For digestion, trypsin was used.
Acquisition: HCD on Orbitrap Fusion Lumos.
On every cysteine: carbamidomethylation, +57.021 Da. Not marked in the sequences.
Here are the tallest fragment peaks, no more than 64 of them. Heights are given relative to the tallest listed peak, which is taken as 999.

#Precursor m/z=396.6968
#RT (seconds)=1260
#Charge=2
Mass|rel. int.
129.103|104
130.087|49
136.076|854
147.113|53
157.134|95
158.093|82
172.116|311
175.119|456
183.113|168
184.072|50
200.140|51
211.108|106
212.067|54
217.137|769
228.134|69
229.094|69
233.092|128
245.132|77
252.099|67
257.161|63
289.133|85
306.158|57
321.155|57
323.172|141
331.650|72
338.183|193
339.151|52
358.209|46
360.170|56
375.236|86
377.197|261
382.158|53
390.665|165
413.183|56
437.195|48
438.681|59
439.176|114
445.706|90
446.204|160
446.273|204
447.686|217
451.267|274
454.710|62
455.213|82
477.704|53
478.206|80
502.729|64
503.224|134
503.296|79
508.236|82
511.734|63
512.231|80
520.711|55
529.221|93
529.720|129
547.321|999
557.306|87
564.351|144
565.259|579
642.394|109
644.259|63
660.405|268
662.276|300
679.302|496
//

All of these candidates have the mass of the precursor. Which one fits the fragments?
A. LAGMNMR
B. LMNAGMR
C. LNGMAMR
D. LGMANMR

Answer: C (LNGMAMR). Count the b and y ions that match: 3 for A, 4 for B, 7 for C and 3 for D.

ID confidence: high, 99%
Labelled peaks: 565.259 (y5), 679.302 (y6), 175.119 (y1), 662.276 (y6-17), 377.197 (y3), 211.108 (b2-17), 289.133 (y2-17), 508.236 (y4), 158.093 (y1-17), 228.134 (b2), 257.161 (a3), 306.158 (y2), 360.170 (y3-17), 200.140 (a2)